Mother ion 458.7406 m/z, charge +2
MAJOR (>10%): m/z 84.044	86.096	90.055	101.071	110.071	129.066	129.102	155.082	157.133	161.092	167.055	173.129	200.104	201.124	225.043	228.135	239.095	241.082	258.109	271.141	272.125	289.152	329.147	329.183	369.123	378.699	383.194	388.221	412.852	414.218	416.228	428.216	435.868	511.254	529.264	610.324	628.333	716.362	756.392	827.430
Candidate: SLQEAVQAA
Estimated confidence: very high, 99%
Alternative assignments: nothing close
Modifications: none
Precursor mass error: +0.5 ppm
Matched intensity: 78%
Protein: Nicotinate-nucleotide pyrophosphorylase [carboxylating] (QPRT, Q15274)
Residues: 204-212
Taxon: Homo sapiens
Precursor neutral mass: 915.467 Da
What each peak is: 90.055 y1; 161.092 y2; 289.152 y3; 388.221 y4; 716.362 y7; 201.124 b2; 329.183 b3; 529.264 b5; 628.333 b6; 756.392 b7; 827.430 b8; 271.141 y3-H2O; 272.125 y3-NH3; 511.254 b5-H2O; 610.324 b6-H2O; 173.129 a2; 200.104 QA internal; 228.135 VQ internal; 258.109 QE internal; 329.147 QEA internal; 428.216 QEAV internal; 84.044 Imm-E-H2O; 86.096 Imm-L/I; 101.071 Imm-Q

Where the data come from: The biological material was derived from Homo sapiens. Sample conditions: run type: fraction series; strain: SK-N-MC expressing HLA-A*02:01; material: cells; health: Ewing sarcoma; treatment: interferon gamma; dose: 100 IU/mL; time: 24 h; extract: HLA class I peptides (bb7.2 immunoprecipitation); fraction: 3. No digest: the peptides were measured without adding a protease. Spectra were acquired by HCD fragmentation; the instrument was Orbitrap Fusion.